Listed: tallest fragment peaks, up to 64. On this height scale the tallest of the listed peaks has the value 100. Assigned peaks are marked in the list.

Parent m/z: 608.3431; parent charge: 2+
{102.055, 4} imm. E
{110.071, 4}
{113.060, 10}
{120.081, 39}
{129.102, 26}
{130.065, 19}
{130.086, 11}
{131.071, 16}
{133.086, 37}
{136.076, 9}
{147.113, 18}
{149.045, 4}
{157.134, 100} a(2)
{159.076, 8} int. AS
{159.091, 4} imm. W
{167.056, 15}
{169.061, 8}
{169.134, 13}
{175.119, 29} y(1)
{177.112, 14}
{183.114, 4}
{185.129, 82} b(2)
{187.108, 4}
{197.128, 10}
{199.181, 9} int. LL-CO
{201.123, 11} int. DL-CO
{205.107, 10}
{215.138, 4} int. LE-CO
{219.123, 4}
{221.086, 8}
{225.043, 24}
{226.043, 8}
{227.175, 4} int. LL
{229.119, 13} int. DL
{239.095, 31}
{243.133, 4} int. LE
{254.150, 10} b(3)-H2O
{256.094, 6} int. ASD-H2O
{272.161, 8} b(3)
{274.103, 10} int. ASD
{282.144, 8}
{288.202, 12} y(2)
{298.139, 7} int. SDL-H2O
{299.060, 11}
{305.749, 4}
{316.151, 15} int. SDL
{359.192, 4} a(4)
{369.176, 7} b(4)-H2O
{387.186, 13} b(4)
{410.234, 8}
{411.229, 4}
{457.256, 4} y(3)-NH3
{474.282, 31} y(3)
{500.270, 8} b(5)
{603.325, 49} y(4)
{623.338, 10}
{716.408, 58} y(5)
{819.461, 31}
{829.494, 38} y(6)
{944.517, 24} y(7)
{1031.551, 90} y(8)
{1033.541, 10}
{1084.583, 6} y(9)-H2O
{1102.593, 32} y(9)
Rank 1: LASDLLEWIR
Reliability: 99%
Theoretical neutral mass: 1214.6659 Da
Precursor mass error: +4.7 ppm
Intensity explained: 62%
Bond coverage: 9 of 9
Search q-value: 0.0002
Order not shown by the fragments: none

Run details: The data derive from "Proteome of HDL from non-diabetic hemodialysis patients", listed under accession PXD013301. The biological material was derived from Homo sapiens. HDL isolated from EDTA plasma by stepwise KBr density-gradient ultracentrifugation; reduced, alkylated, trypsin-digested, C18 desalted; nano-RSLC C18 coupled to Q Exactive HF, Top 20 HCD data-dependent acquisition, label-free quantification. The sample: material: HDL from plasma; clinical group: healthy control (potential kidney donor). Proteolysis: trypsin.